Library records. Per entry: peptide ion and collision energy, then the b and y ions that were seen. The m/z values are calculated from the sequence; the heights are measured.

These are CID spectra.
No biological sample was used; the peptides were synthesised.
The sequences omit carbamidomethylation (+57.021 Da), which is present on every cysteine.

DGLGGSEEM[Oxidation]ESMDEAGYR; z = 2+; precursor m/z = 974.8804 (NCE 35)
| 286.140 | 1 | (b3+)
| 338.182 | 1 | (y2+)
| 343.161 | 2 | (b4+)
| 395.204 | 17 | (y3+)
| 400.183 | 1 | (b5+)
| 466.241 | 16 | (y4+)
| 487.215 | 2 | (b6+)
| 529.216 | 3 | (y9++)
| 595.283 | 15 | (y5+)
| 602.734 | 1 | (y10++)
| 616.257 | 10 | (b7+)
| 710.310 | 20 | (y6+)
| 745.300 | 5 | (b8+)
| 775.293 | 4 | (y13++)
| 841.351 | 7 | (y7+)
| 888.856 | 1 | (y16++)
| 892.335 | 5 | (b9+)
| 928.383 | 9 | (y8+)
| 1021.378 | 4 | (b10+)
| 1057.426 | 100 | (y9+)
| 1108.410 | 2 | (b11+)
| 1204.461 | 11 | (y10+)
| 1239.450 | 4 | (b12+)
| 1333.504 | 3 | (y11+)
| 1354.477 | 3 | (b13+)
| 1462.546 | 2 | (y12+)
| 1483.520 | 2 | (b14+)
| 1549.578 | 1 | (y13+)
| 1554.557 | 2 | (b15+)
| 1606.600 | 1 | (y14+)
| 1611.578 | 1 | (b16+)
| 1663.621 | 2 | (y15+)
| 1774.642 | 1 | (b17+)
| 1776.705 | 3 | (y16+)

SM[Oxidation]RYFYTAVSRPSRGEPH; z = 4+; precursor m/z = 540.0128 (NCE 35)
| 156.077 | 2 | (y1+)
| 196.092 | 1 | (b3++)
| 199.103 | 1 | (y5+++)
| 220.100 | 1 | (y4++)
| 228.114 | 1 | (y6+++)
| 235.075 | 10 | (b2+)
| 253.130 | 11 | (y2+)
| 260.465 | 1 | (y7+++)
| 298.151 | 1 | (y5++)
| 312.498 | 1 | (y8+++)
| 341.667 | 1 | (y6++)
| 351.157 | 2 | (b5++)
| 374.532 | 1 | (y10+++)
| 382.172 | 1 | (y3+)
| 390.193 | 1 | (y7++)
| 391.176 | 1 | (b3+)
| 398.211 | 2 | (y11+++)
| 431.893 | 5 | (y12+++)
| 432.689 | 3 | (b6++)
| 439.194 | 1 | (y4+)
| 460.224 | 2 | (b11+++)
| 486.248 | 5 | (y13+++)
| 492.575 | 2 | (b12+++)
| 511.760 | 9 | (y9++)
| 518.732 | 5 | (b8++)
| 521.586 | 11 | (b13+++)
| 535.271 | 1 | (y14+++)
| 554.239 | 2 | (b4+)
| 561.294 | 11 | (y10++)
| 568.266 | 1 | (b9++)
| 573.619 | 2 | (b14+++)
| 589.625 | 1 | (y15+++)
| 592.626 | 1 | (b15+++)
| 595.295 | 1 | (y5+)
| 596.813 | 15 | (y11++)
| 611.782 | 1 | (b10++)
| 635.641 | 100 | (b16+++)
| 641.659 | 3 | (y16+++)
| 647.337 | 24 | (y12++)
| 667.992 | 6 | (b17+++)
| 682.327 | 1 | (y6+)
| 689.832 | 1 | (b11++)
| 690.671 | 1 | (y17+++)
| 701.308 | 6 | (b5+)
| 728.868 | 10 | (y13++)
| 738.359 | 1 | (b12++)
| 779.379 | 1 | (y7+)
| 802.402 | 1 | (y14++)
| 859.925 | 1 | (b14++)
| 864.371 | 2 | (b6+)
| 888.436 | 1 | (b15++)
| 935.481 | 1 | (y8+)
| 965.419 | 1 | (b7+)
| 1001.484 | 1 | (b17++)
| 1022.513 | 1 | (y9+)
| 1035.502 | 1 | (y17++)
| 1036.456 | 1 | (b8+)
| 1222.556 | 1 | (b10+)
| 1293.666 | 1 | (y12+)

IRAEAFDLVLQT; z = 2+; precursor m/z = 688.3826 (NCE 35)
| 248.124 | 6 | (y2+)
| 270.192 | 1 | (b2+)
| 341.230 | 2 | (b3+)
| 361.208 | 13 | (y3+)
| 402.206 | 1 | (b7++)
| 458.748 | 4 | (b8++)
| 460.277 | 4 | (y4+)
| 470.272 | 3 | (b4+)
| 508.282 | 20 | (b9++)
| 541.309 | 5 | (b5+)
| 564.824 | 23 | (b10++)
| 573.361 | 8 | (y5+)
| 628.854 | 47 | (b11++)
| 631.841 | 1 | (y11++)
| 688.378 | 1 | (b6+)
| 688.388 | 1 | (y6+)
| 803.405 | 9 | (b7+)
| 835.456 | 2 | (y7+)
| 906.493 | 1 | (y8+)
| 916.489 | 22 | (b8+)
| 1015.557 | 100 | (b9+)
| 1035.536 | 1 | (y9+)
| 1106.573 | 2 | (y10+)
| 1128.641 | 58 | (b10+)
| 1256.700 | 1 | (b11+)
| 1262.674 | 1 | (y11+)

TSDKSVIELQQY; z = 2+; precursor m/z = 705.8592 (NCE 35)
| 304.114 | 1 | (b3+)
| 310.140 | 24 | (y2+)
| 366.200 | 1 | (b7++)
| 430.722 | 2 | (b8++)
| 432.209 | 4 | (b4+)
| 438.198 | 19 | (y3+)
| 487.264 | 6 | (b9++)
| 519.241 | 3 | (b5+)
| 551.282 | 37 | (y4+)
| 551.293 | 37 | (b10++)
| 554.306 | 1 | (y9++)
| 615.322 | 57 | (b11++)
| 618.309 | 27 | (b6+)
| 655.335 | 1 | (y11++)
| 680.325 | 60 | (y5+)
| 731.393 | 100 | (b7+)
| 793.409 | 23 | (y6+)
| 860.436 | 52 | (b8+)
| 892.477 | 2 | (y7+)
| 973.520 | 58 | (b9+)
| 979.509 | 4 | (y8+)
| 1101.579 | 44 | (b10+)
| 1107.604 | 1 | (y9+)
| 1222.631 | 2 | (y10+)
| 1229.637 | 2 | (b11+)

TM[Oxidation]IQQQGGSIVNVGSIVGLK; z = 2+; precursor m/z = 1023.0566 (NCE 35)
| 317.218 | 13 | (y3+)
| 362.174 | 6 | (b3+)
| 416.287 | 14 | (y4+)
| 490.233 | 11 | (b4+)
| 493.306 | 1 | (y10++)
| 529.371 | 7 | (y5+)
| 593.364 | 1 | (y12++)
| 616.403 | 10 | (y6+)
| 618.292 | 12 | (b5+)
| 650.385 | 1 | (y14++)
| 673.424 | 91 | (y7+)
| 714.414 | 2 | (y15++)
| 746.350 | 18 | (b6+)
| 772.493 | 26 | (y8+)
| 778.444 | 6 | (y16++)
| 803.372 | 7 | (b7+)
| 842.473 | 12 | (y17++)
| 860.393 | 6 | (b8+)
| 886.536 | 100 | (y9+)
| 899.015 | 27 | (y18++)
| 947.425 | 8 | (b9+)
| 972.533 | 2 | (y19++)
| 985.604 | 70 | (y10+)
| 1060.509 | 15 | (b10+)
| 1098.688 | 29 | (y11+)
| 1159.578 | 29 | (b11+)
| 1185.720 | 17 | (y12+)
| 1242.742 | 26 | (y13+)
| 1273.620 | 9 | (b12+)
| 1299.763 | 83 | (y14+)
| 1372.689 | 45 | (b13+)
| 1427.822 | 29 | (y15+)
| 1429.710 | 9 | (b14+)
| 1516.742 | 2 | (b15+)
| 1555.880 | 21 | (y16+)
| 1629.827 | 6 | (b16+)
| 1683.939 | 5 | (y17+)
| 1728.895 | 13 | (b17+)
| 1785.916 | 2 | (b18+)
| 1797.023 | 2 | (y18+)
| 1899.000 | 3 | (b19+)

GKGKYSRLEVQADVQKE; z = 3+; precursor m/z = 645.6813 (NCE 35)
| 186.124 | 1 | (b2+)
| 202.611 | 1 | (y3++)
| 243.145 | 1 | (b3+)
| 252.145 | 1 | (y4++)
| 276.155 | 8 | (y2+)
| 311.171 | 1 | (b6++)
| 345.177 | 1 | (y6++)
| 371.240 | 3 | (b4+)
| 389.222 | 1 | (b7++)
| 404.214 | 1 | (y3+)
| 409.206 | 1 | (y7++)
| 458.740 | 1 | (y8++)
| 503.282 | 10 | (y4+)
| 510.285 | 5 | (b9++)
| 523.262 | 1 | (y9++)
| 534.303 | 1 | (b5+)
| 559.819 | 18 | (b10++)
| 579.804 | 2 | (y10++)
| 618.309 | 6 | (y5+)
| 621.336 | 2 | (b6+)
| 623.849 | 11 | (b11++)
| 659.367 | 4 | (b12++)
| 689.346 | 4 | (y6+)
| 701.370 | 6 | (y12++)
| 716.881 | 32 | (b13++)
| 766.415 | 59 | (b14++)
| 777.437 | 2 | (b7+)
| 782.902 | 22 | (y13++)
| 817.405 | 2 | (y7+)
| 830.444 | 100 | (b15++)
| 846.949 | 7 | (y14++)
| 875.460 | 53 | (y15++)
| 890.521 | 1 | (b8+)
| 894.492 | 12 | (b16++)
| 916.473 | 2 | (y8+)
| 939.508 | 1 | (y16++)
| 1019.563 | 2 | (b9+)
| 1045.516 | 1 | (y9+)
| 1118.632 | 2 | (b10+)
| 1158.600 | 1 | (y10+)
| 1246.690 | 1 | (b11+)
| 1314.701 | 1 | (y11+)
| 1317.727 | 1 | (b12+)
| 1432.754 | 1 | (b13+)
| 1531.823 | 1 | (b14+)
| 1564.797 | 1 | (y13+)

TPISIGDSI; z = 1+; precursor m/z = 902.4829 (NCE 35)
| 312.192 | 14 | (b3+)
| 334.161 | 1 | (y3+)
| 391.182 | 5 | (y4+)
| 399.224 | 19 | (b4+)
| 504.266 | 27 | (y5+)
| 512.308 | 27 | (b5+)
| 569.329 | 15 | (b6+)
| 591.298 | 59 | (y6+)
| 684.356 | 100 | (b7+)
| 704.383 | 17 | (y7+)
| 771.388 | 58 | (b8+)
| 801.435 | 9 | (y8+)

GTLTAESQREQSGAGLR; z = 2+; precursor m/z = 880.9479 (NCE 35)
| 272.160 | 1 | (b3+)
| 288.203 | 1 | (y2+)
| 345.224 | 5 | (y3+)
| 373.208 | 5 | (b4+)
| 409.212 | 1 | (y8++)
| 416.262 | 4 | (y4+)
| 444.245 | 2 | (b5+)
| 472.743 | 1 | (b9++)
| 473.283 | 15 | (y5+)
| 487.262 | 7 | (y9++)
| 537.265 | 6 | (b10++)
| 551.292 | 6 | (y10++)
| 560.315 | 23 | (y6+)
| 573.288 | 3 | (b6+)
| 594.808 | 100 | (y11++)
| 601.294 | 4 | (b11++)
| 659.329 | 7 | (y12++)
| 660.320 | 3 | (b7+)
| 673.321 | 3 | (b13++)
| 688.374 | 47 | (y7+)
| 694.847 | 12 | (y13++)
| 737.350 | 3 | (b15++)
| 745.371 | 18 | (y14++)
| 788.378 | 3 | (b8+)
| 793.892 | 7 | (b16++)
| 801.913 | 16 | (y15++)
| 817.416 | 55 | (y8+)
| 852.437 | 7 | (y16++)
| 944.480 | 21 | (b9+)
| 973.517 | 4 | (y9+)
| 1073.522 | 48 | (b10+)
| 1101.576 | 3 | (y10+)
| 1188.608 | 1 | (y11+)
| 1201.581 | 23 | (b11+)
| 1288.613 | 13 | (b12+)
| 1317.651 | 4 | (y12+)
| 1345.634 | 12 | (b13+)
| 1388.688 | 6 | (y13+)
| 1416.671 | 19 | (b14+)
| 1473.693 | 16 | (b15+)
| 1489.735 | 2 | (y14+)
| 1586.777 | 38 | (b16+)

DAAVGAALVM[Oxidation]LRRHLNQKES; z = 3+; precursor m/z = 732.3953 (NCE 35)
| 235.092 | 1 | (y2+)
| 246.127 | 1 | (y4++)
| 258.108 | 6 | (b3+)
| 303.148 | 1 | (y5++)
| 357.177 | 3 | (b4+)
| 363.187 | 1 | (y3+)
| 414.198 | 1 | (b5+)
| 428.220 | 1 | (y7++)
| 485.235 | 1 | (b6+)
| 491.246 | 1 | (y4+)
| 506.270 | 1 | (y8++)
| 556.273 | 1 | (b7+)
| 605.289 | 1 | (y5+)
| 640.863 | 1 | (y10++)
| 669.357 | 2 | (b8+)
| 670.877 | 19 | (b13++)
| 714.380 | 12 | (y11++)
| 718.373 | 2 | (y6+)
| 739.406 | 1 | (b14++)
| 763.915 | 5 | (y12++)
| 768.425 | 1 | (b9+)
| 795.948 | 2 | (b15++)
| 820.457 | 6 | (y13++)
| 852.970 | 2 | (b16++)
| 855.975 | 13 | (y14++)
| 891.494 | 13 | (y15++)
| 915.460 | 1 | (b10+)
| 916.999 | 3 | (b17++)
| 920.005 | 100 | (y16++)
| 969.539 | 29 | (y17++)
| 981.047 | 7 | (b18++)
| 1005.057 | 14 | (y18++)
| 1011.533 | 1 | (y8+)
| 1040.576 | 1 | (y19++)
| 1045.568 | 2 | (b19++)
| 1167.634 | 1 | (y9+)
| 1340.747 | 1 | (b13+)

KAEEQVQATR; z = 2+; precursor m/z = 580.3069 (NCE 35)
| 175.119 | 40 | (y1+)
| 200.139 | 12 | (b2+)
| 276.167 | 10 | (y2+)
| 329.182 | 11 | (b3+)
| 343.179 | 4 | (b6++)
| 347.204 | 18 | (y3+)
| 407.209 | 5 | (b7++)
| 416.220 | 3 | (y7++)
| 458.225 | 27 | (b4+)
| 475.262 | 53 | (y4+)
| 480.741 | 6 | (y8++)
| 493.251 | 5 | (b9++)
| 516.259 | 14 | (y9++)
| 574.331 | 69 | (y5+)
| 586.283 | 4 | (b5+)
| 685.352 | 20 | (b6+)
| 702.389 | 55 | (y6+)
| 813.410 | 13 | (b7+)
| 831.432 | 48 | (y7+)
| 884.447 | 8 | (b8+)
| 960.474 | 68 | (y8+)
| 985.495 | 59 | (b9+)
| 1031.512 | 100 | (y9+)

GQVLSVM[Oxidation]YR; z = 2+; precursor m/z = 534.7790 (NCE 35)
| 175.119 | 4 | (y1+)
| 186.087 | 31 | (b2+)
| 285.156 | 44 | (b3+)
| 336.163 | 1 | (y5++)
| 338.182 | 13 | (y2+)
| 392.705 | 1 | (y6++)
| 398.240 | 36 | (b4+)
| 442.239 | 20 | (y7++)
| 485.218 | 37 | (y3+)
| 485.272 | 37 | (b5+)
| 506.268 | 16 | (y8++)
| 584.286 | 34 | (y4+)
| 584.340 | 34 | (b6+)
| 671.318 | 85 | (y5+)
| 731.376 | 7 | (b7+)
| 784.402 | 100 | (y6+)
| 883.471 | 51 | (y7+)
| 894.439 | 5 | (b8+)
| 1011.529 | 1 | (y8+)

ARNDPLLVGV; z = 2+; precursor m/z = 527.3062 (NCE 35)
| 175.108 | 10 | (y2+)
| 228.146 | 1 | (b2+)
| 274.176 | 15 | (y3+)
| 277.638 | 1 | (b5++)
| 334.180 | 1 | (b6++)
| 342.188 | 1 | (b3+)
| 387.260 | 5 | (y4+)
| 390.722 | 12 | (b7++)
| 440.256 | 100 | (b8++)
| 457.215 | 4 | (b4+)
| 468.767 | 43 | (b9++)
| 500.344 | 1 | (y5+)
| 554.268 | 1 | (b5+)
| 597.397 | 3 | (y6+)
| 667.352 | 8 | (b6+)
| 712.424 | 1 | (y7+)
| 780.436 | 42 | (b7+)
| 826.467 | 1 | (y8+)
| 879.505 | 34 | (b8+)
| 936.526 | 4 | (b9+)
| 982.568 | 1 | (y9+)